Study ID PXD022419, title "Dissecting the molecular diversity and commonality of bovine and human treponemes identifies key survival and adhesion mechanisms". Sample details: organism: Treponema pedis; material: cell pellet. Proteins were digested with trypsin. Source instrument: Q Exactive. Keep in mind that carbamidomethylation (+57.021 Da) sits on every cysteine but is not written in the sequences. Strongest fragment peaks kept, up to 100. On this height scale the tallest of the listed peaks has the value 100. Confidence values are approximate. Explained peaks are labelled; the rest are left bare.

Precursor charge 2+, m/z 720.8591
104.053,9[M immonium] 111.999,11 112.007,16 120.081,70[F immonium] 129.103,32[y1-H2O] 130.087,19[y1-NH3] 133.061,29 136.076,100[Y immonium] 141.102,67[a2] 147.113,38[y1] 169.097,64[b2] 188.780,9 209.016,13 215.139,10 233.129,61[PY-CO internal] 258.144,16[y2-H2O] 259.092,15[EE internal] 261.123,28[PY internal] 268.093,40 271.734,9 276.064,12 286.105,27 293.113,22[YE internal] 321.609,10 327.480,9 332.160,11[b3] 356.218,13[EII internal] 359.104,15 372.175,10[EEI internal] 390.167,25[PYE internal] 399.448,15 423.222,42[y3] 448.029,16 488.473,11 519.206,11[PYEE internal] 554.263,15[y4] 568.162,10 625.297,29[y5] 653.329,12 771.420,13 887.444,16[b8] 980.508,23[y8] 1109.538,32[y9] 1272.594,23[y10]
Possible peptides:
1. APYEEIIAMFEK (prob. 99%)
Molecular formula: C67H101N13O20S
Calculated mass: 1439.7007 Da
Precursor error: +2.1 ppm
Explained intensity: 73%
Cleavages seen: 7 of 11
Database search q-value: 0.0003
From protein: GntR family transcriptional regulator (TPE_1039, S5ZTR7)
Observed mass: 1439.704 Da